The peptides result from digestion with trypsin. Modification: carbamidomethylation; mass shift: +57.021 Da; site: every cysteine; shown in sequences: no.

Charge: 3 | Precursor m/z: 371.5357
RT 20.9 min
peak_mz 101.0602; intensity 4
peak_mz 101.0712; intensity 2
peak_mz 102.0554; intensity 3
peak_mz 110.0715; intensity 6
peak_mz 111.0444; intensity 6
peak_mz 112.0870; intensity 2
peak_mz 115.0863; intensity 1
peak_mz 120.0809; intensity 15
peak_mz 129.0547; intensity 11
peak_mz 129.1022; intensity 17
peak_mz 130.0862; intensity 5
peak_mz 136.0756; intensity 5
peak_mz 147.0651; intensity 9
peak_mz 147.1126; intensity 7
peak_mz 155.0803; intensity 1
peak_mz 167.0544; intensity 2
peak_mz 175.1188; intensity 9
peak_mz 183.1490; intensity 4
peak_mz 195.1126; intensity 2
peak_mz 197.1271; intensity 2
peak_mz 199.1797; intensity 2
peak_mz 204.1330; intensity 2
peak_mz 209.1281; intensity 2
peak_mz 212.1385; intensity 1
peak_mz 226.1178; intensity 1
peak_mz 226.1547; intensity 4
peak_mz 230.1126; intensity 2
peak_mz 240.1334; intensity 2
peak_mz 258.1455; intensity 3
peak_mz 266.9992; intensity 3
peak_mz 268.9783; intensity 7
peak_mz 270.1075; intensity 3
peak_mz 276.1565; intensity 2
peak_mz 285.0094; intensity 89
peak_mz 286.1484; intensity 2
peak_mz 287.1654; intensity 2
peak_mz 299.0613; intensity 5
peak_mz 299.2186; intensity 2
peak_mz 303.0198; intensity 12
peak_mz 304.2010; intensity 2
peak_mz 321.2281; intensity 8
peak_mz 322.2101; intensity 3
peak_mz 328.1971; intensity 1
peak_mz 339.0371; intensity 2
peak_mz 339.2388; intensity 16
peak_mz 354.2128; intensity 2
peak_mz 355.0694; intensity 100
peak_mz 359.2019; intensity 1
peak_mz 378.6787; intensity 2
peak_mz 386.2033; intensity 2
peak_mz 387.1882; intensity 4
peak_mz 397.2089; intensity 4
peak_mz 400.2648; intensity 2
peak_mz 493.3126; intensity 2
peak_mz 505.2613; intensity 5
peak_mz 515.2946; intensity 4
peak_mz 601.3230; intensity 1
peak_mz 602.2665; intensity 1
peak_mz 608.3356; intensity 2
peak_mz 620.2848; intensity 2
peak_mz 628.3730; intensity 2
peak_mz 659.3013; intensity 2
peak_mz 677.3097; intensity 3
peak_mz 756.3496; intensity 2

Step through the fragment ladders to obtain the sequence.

Neutral mass 1111.585 Da (precursor m/z 371.5357, 3+).

With water plus a proton (19.018) as the starting point, the y ladder from the C-terminus reads:
y1 147.1126: +128.0948 = K
y2 276.1565: +129.0439 = E
y4 505.2613: +229.1048 = a gap that may be Q + T (this step gives no order)
y5 620.2848: +115.0235 = D
y6 677.3097: +57.0249 = G
Beyond the last y ion, up to the whole peptide (MH+): 435.28 = an unassigned stretch

Reading the b ions from the N-terminus, with a proton (1.007) as the start:
b2 226.1547: +225.1474 = a gap that may be K + P (this step gives no order)
b3 339.2388: +113.0841 = L/I
b5 493.3126: +154.0738 = a gap that may be G + P (this step gives no order)
b6 608.3356: +115.0230 = D

Between the cleavages of b 339.2388 and y 677.3097, by the precursor mass: 97.05 = P

That gives (225.1474 Da)LPGD(229.1048 Da)EK; these steps do not settle the rest. L = Leu or Ile.

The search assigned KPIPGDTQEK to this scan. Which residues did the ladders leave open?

225.1474 = KP (calculated 225.148)
229.1048 = TQ (calculated 229.106)
The peptide's calculated mass is 1111.587 Da.

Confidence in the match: 99%
Ion assignments: 147.1126 y(1), 276.1565 y(2), 505.2613 y(4), 620.2848 y(5), 677.3097 y(6), 226.1547 b(2), 339.2388 b(3), 493.3126 b(5), 608.3356 b(6), 129.1022 y(1)-18, 130.0862 y(1)-17, 258.1455 y(2)-18, 386.2033 y(3)-18, 387.1882 y(3)-17, 659.3013 y(6)-18, 756.3496 y(7)-18, 378.6787 y(7)-18^2, 209.1281 b(2)-17, 321.2281 b(3)-18, 322.2101 b(3)-17, 101.0712 Q immonium, 102.0554 E immonium